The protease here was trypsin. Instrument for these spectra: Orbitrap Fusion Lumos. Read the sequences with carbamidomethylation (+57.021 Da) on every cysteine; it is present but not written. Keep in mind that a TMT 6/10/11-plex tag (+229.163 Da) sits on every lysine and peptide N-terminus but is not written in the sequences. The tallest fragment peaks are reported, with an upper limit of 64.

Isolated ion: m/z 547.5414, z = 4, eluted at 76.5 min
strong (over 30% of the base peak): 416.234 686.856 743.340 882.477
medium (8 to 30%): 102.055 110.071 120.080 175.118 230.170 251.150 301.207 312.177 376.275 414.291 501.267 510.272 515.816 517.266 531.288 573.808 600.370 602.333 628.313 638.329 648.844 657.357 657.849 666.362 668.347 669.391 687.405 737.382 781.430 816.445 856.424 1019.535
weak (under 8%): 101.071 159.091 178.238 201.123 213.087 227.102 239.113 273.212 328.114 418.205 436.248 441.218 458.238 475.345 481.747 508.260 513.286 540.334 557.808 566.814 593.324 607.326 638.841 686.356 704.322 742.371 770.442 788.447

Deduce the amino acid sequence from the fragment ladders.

The precursor ion (m/z 547.5414, charge 4+) has a neutral mass of 2186.136 Da.

For the y series, read from the C-terminus and start from water plus a proton (19.018):
y1 175.118: +156.100 = R
y3 418.205: +243.087 = a mass that would fit D + Q, or E + N, or G + W
y4 531.288: +113.083 = L/I
y5 668.347: +137.059 = H
y6 781.430: +113.083 = L/I
y7 882.477: +101.047 = T
y8 1019.535: +137.058 = H
Final y -> MH+: 1167.61 = an unassigned stretch

b ions: N-terminus first, starting mass one proton (1.007):
b1 301.207: +300.200 = A with the terminal +229.16
b2 416.234: +115.027 = D
b3 513.286: +97.052 = P
b4 628.313: +115.027 = D
b5 743.340: +115.027 = D
b6 856.424: +113.084 = L/I

From b 856.424, y 1019.535 and the neutral mass: 312.19 = perhaps R + R

Together the steps give ADPDDL<gap 312.19>HTLHL<gap 243.087>R, with each open stretch written as its mass. Any L could be I.

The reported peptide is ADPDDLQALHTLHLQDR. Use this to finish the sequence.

312.19: QAL, 312.180 by calculation
243.087: QD, 243.086 by calculation
Total: 2186.128 Da calculated, 2186.136 Da from the precursor.

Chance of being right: 99%
Peak labels:
- 101.07: immonium Q
- 110.07: immonium H
- 175.12: y1
- 213.09: int DP
- 230.17: intact tag
- 239.11: int HT
- 251.15: int LH
- 273.21: a1
- 301.21: b1
- 328.11: int DPD
- 416.23: b2
- 418.21: y3
- 501.27: y8-H2O++
- 510.27: y8++
- 513.29: b3
- 531.29: y4
- 557.81: y9-H2O++
- 566.81: y9++
- 593.32: y10-H2O++
- 602.33: y10++
- 628.31: b4
- 657.36: y11-H2O++
- 657.85: y11-NH3++
- 666.36: y11++
- 668.35: y5
- 743.34: b5
- 781.43: y6
- 856.42: b6
- 882.48: y7
- 1019.54: y8